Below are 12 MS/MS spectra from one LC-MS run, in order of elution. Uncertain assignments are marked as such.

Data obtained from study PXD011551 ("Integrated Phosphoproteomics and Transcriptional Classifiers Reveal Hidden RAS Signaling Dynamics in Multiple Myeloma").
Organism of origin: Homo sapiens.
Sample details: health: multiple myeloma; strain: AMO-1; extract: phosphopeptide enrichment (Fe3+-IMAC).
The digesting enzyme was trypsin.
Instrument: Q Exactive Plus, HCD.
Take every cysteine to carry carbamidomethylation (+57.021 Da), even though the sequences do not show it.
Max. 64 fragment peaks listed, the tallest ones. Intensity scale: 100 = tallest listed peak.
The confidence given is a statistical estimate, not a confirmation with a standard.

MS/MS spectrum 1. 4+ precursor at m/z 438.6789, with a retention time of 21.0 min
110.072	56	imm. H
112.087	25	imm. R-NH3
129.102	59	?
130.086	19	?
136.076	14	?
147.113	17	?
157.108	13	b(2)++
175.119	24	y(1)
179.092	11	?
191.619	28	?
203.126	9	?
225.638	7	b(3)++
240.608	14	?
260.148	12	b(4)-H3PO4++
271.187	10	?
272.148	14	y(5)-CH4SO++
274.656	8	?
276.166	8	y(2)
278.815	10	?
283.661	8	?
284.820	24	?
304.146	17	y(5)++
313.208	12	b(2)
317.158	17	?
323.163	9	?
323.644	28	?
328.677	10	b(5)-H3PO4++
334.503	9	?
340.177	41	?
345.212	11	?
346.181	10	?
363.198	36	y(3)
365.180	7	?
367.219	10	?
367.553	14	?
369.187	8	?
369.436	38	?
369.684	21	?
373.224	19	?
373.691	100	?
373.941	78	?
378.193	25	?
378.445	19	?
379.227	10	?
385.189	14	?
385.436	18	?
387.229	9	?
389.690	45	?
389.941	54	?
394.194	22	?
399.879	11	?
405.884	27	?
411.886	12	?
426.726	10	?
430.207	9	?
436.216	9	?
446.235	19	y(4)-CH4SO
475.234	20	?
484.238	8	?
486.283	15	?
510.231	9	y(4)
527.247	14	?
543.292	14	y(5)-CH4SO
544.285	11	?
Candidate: RRHS(+79.97)HSHS(+79.97)PM(+15.99)STR (confidence 70%) / RRHS(+79.97)HS(+79.97)HSPM(+15.99)STR (confidence 25%) / RRHSHS(+79.97)HS(+79.97)PM(+15.99)STR (confidence 5%)
Localization is not certain.

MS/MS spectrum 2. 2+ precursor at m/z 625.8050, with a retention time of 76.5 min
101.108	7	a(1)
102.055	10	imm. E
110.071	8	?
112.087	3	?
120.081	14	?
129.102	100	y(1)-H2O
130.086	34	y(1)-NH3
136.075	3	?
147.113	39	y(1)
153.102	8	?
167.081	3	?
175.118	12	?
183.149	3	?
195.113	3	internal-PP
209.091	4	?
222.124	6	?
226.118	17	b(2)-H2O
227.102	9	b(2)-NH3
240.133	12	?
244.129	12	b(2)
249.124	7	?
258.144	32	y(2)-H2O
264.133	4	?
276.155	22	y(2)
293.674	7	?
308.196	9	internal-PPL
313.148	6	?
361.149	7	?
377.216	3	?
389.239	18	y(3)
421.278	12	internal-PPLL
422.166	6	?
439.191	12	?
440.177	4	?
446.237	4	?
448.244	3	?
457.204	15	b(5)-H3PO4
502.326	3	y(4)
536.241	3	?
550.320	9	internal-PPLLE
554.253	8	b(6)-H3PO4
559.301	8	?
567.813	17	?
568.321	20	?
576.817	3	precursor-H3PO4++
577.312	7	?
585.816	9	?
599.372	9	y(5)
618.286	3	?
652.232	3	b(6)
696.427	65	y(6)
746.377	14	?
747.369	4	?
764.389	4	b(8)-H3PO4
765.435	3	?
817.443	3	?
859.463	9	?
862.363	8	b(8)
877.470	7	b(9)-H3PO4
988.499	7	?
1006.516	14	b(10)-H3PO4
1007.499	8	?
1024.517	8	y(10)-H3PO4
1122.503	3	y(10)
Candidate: KDGSS(+79.97)PPLLEK (confidence 80%) / KDGS(+79.97)SPPLLEK (confidence 15%)
Localization is not certain.

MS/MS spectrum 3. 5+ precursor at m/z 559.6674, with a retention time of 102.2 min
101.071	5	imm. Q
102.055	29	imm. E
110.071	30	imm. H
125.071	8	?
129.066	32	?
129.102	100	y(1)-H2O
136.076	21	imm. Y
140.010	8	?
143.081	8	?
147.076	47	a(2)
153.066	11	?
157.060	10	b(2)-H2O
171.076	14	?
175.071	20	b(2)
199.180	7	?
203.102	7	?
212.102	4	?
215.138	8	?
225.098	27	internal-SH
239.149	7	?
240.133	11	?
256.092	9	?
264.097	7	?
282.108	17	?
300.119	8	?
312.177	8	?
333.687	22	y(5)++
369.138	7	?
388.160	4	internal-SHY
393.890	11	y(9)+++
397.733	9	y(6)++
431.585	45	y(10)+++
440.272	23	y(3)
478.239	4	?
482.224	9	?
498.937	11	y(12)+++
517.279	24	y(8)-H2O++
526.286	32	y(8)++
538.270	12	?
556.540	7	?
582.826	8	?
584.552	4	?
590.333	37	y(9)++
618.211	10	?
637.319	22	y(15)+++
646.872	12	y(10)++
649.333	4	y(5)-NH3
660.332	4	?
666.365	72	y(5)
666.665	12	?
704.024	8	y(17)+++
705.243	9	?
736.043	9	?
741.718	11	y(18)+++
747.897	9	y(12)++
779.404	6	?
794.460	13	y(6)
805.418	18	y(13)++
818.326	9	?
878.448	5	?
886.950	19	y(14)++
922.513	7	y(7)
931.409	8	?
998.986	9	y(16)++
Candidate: SSS(+79.97)TELLSHYDSDIKEQKPEHRK (confidence 40%) / SSST(+79.97)ELLSHYDSDIKEQKPEHRK (confidence 30%) / SSSTELLS(+79.97)HYDSDIKEQKPEHRK (confidence 10%) / S(+79.97)SSTELLSHYDSDIKEQKPEHRK (confidence 10%)
Localization is not certain.

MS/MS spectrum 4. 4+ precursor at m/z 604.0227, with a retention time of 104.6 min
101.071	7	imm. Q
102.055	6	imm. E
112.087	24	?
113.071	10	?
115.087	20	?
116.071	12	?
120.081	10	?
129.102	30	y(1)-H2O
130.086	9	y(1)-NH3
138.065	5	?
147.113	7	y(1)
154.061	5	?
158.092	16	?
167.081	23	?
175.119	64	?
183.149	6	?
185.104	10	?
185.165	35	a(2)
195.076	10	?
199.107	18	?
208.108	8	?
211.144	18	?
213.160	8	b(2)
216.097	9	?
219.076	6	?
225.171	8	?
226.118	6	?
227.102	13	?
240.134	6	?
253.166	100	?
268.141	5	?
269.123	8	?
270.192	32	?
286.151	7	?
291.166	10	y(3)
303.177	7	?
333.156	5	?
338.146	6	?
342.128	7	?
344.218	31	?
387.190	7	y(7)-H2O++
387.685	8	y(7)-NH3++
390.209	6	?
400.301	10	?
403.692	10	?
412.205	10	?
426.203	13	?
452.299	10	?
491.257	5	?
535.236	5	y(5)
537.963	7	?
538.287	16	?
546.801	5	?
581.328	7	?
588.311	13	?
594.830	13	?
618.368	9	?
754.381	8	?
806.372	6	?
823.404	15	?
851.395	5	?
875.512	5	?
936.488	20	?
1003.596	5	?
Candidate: VIPEDAS(+79.97)ESEEKLDQKEDGSK (confidence 30%) / VIPEDASES(+79.97)EEKLDQKEDGSK (confidence 25%)
Localization is not certain.

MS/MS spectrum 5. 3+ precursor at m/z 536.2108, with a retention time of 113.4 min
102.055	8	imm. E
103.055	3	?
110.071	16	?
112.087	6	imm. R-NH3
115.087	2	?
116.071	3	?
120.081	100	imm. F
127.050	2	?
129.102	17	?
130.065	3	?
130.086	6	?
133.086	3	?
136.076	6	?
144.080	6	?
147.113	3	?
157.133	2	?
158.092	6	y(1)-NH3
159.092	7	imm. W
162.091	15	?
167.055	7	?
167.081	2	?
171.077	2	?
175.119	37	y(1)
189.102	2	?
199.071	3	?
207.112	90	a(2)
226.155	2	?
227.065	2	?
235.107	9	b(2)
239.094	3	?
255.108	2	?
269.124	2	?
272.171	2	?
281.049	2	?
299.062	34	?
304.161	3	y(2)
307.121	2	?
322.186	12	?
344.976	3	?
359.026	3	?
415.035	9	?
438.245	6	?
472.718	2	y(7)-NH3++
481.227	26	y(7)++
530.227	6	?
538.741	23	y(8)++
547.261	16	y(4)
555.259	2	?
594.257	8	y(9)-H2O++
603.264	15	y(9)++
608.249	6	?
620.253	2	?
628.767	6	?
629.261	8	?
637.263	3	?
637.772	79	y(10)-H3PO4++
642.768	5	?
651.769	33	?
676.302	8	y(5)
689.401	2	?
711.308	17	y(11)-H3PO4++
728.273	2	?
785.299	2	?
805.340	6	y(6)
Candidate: SFS(+79.97)EDREEGWER (confidence 99%)

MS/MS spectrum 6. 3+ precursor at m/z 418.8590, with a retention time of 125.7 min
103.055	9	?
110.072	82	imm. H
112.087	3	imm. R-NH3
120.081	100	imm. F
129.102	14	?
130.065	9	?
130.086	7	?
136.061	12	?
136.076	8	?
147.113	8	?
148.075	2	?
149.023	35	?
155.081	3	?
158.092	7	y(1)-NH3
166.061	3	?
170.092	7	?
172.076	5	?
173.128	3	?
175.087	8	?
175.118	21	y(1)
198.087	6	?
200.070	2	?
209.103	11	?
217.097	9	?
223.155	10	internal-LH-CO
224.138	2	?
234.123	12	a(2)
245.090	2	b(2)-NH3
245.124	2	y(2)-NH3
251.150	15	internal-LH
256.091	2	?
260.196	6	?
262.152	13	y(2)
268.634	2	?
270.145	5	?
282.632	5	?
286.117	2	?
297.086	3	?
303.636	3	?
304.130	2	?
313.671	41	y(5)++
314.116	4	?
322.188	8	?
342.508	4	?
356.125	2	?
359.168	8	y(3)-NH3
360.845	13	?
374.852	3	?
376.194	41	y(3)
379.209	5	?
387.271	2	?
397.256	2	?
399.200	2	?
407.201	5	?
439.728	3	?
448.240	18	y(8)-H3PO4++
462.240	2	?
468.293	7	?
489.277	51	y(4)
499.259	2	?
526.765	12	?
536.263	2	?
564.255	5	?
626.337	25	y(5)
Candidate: NFS(+79.97)SLHLNSR (confidence 80%) / NFSS(+79.97)LHLNSR (confidence 20%)
Localization is not certain.

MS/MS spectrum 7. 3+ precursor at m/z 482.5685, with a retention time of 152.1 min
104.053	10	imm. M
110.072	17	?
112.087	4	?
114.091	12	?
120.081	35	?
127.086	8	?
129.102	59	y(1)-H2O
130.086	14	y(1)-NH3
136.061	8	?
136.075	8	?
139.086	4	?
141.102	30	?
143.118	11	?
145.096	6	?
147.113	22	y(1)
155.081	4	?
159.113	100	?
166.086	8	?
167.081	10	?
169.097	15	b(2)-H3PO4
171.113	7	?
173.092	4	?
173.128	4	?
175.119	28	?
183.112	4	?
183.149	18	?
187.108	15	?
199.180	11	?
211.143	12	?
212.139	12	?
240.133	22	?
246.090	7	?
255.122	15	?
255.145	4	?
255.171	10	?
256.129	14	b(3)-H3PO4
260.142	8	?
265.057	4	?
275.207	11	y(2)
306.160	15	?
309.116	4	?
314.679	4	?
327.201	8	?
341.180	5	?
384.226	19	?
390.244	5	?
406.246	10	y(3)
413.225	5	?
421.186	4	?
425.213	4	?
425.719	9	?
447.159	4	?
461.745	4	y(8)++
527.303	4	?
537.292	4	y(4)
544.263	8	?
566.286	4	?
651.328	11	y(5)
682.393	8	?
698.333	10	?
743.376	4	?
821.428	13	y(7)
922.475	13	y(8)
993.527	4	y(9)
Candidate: S(+79.97)VSVATGLNMMKK (confidence 50%) / SVS(+79.97)VATGLNMMKK (confidence 45%)
Localization is not certain.

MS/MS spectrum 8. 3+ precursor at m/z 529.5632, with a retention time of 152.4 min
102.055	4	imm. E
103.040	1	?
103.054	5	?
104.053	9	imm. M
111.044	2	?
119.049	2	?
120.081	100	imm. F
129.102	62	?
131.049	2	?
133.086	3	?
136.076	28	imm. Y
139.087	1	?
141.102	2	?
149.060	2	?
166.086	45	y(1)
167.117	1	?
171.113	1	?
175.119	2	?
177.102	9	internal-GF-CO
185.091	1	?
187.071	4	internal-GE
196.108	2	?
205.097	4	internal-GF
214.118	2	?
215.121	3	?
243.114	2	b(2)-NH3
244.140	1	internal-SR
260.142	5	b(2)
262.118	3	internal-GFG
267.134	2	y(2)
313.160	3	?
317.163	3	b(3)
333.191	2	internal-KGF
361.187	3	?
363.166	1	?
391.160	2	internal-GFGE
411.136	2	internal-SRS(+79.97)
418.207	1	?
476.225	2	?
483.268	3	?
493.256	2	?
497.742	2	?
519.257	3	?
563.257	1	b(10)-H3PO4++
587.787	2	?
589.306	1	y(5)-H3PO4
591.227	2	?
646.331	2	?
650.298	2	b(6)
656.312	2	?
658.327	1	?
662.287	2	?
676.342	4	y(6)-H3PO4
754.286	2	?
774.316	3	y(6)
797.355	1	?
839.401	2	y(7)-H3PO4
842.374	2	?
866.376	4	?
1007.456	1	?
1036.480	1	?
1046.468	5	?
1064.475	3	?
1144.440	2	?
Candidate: MKGFGEYSRS(+79.97)PTF (confidence 95%)

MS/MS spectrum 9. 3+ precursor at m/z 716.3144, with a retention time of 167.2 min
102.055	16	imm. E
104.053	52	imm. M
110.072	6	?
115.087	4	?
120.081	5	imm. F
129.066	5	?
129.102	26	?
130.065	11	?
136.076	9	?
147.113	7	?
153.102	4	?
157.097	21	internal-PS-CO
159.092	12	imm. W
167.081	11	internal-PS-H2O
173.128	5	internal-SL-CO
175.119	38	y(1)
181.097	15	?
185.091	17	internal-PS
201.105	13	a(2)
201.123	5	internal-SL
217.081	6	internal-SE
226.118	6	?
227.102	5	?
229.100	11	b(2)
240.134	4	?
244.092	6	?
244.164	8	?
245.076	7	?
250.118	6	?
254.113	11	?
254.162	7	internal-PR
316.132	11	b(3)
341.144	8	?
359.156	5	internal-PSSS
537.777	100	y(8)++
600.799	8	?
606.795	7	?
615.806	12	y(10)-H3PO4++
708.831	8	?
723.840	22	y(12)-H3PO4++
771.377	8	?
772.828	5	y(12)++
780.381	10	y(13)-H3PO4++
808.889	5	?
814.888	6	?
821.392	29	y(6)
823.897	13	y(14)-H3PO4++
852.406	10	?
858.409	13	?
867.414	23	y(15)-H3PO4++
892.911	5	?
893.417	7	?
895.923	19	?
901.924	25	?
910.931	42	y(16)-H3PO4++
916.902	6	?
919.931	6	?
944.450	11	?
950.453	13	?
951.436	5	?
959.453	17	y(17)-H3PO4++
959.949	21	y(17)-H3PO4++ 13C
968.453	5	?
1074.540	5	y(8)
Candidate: MPSSSLSESS(+79.97)PRPSFWER (confidence 90%) / MPSSSLSES(+79.97)SPRPSFWER (confidence 5%)
Localization is not certain.

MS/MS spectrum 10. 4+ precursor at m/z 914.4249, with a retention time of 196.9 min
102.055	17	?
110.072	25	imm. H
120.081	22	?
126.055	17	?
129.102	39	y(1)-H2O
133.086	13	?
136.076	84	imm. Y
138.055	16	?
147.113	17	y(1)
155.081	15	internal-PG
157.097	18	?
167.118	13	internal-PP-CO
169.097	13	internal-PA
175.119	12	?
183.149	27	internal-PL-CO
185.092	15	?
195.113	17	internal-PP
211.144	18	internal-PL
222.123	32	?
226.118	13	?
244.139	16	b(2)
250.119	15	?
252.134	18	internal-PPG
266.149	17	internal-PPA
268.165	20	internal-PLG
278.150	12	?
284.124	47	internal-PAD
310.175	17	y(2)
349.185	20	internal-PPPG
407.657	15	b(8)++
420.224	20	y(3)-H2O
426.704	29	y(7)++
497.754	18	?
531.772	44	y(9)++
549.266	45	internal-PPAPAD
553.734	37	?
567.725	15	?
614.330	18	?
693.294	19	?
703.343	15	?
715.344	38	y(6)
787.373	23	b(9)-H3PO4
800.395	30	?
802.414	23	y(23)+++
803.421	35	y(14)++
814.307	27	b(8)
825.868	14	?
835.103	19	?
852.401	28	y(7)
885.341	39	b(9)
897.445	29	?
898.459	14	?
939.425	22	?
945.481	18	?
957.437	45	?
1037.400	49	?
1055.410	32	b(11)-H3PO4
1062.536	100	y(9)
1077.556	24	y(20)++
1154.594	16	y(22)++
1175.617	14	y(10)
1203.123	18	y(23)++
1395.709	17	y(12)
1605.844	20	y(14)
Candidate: RSSSSS(+79.97)AAAST(+79.97)PPPGPPAPADPLGYLPLHGGYQYK (confidence 20%) / RSSSS(+79.97)SAAAST(+79.97)PPPGPPAPADPLGYLPLHGGYQYK (confidence 15%) / RSSS(+79.97)SSAAAST(+79.97)PPPGPPAPADPLGYLPLHGGYQYK (confidence 10%) / RSS(+79.97)SSSAAAST(+79.97)PPPGPPAPADPLGYLPLHGGYQYK (confidence 10%)
Localization is not certain.

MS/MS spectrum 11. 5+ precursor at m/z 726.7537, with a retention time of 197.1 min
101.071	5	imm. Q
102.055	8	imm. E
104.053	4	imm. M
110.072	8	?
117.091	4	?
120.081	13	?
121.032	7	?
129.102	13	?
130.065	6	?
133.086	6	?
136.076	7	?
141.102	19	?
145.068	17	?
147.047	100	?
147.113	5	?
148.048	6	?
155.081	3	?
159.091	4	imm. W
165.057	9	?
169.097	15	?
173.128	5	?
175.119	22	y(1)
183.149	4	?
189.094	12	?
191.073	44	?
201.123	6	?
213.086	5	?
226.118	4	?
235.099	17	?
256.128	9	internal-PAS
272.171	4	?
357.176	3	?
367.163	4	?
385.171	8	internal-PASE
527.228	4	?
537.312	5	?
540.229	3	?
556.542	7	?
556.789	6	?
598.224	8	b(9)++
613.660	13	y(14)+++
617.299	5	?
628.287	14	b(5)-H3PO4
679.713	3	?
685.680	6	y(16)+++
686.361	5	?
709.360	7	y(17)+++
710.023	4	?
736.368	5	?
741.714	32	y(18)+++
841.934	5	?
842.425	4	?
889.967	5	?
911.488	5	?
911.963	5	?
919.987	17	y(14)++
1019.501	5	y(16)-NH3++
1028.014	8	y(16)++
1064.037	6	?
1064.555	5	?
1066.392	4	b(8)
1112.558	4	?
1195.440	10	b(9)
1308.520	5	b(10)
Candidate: (+42.01)-MNRTT(+79.97)PDQELVPASEPVWERPWSVEEIRR (confidence 70%) / (+42.01)-MNRT(+79.97)TPDQELVPASEPVWERPWSVEEIRR (confidence 20%)
Localization is not certain.

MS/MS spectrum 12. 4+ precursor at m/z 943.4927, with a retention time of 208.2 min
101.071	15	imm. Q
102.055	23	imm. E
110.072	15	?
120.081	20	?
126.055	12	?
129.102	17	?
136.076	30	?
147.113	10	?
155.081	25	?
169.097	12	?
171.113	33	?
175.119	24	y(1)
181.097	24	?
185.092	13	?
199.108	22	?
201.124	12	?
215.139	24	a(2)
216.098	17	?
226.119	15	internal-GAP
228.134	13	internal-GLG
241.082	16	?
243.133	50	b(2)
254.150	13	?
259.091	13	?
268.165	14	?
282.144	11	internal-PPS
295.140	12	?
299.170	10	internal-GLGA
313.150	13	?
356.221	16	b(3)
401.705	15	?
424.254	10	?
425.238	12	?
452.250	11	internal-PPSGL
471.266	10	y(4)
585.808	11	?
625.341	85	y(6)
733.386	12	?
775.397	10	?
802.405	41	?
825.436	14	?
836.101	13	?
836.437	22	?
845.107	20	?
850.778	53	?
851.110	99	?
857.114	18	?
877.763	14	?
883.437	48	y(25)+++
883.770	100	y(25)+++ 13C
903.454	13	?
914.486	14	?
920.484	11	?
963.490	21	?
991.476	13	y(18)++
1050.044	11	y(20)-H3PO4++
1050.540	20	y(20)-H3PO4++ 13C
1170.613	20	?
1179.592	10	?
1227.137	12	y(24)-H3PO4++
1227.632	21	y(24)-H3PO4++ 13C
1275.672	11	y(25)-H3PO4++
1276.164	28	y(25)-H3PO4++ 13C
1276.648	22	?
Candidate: LELASLGLGAPTPPSGLSQGPTSWLRPPPTS(+79.97)PGPQAR (confidence 50%) / LELASLGLGAPTPPSGLSQGPTS(+79.97)WLRPPPTSPGPQAR (confidence 15%) / LELASLGLGAPTPPSGLSQGPT(+79.97)SWLRPPPTSPGPQAR (confidence 10%) / LELASLGLGAPTPPSGLSQGPTSWLRPPPT(+79.97)SPGPQAR (confidence 5%)
Localization is not certain.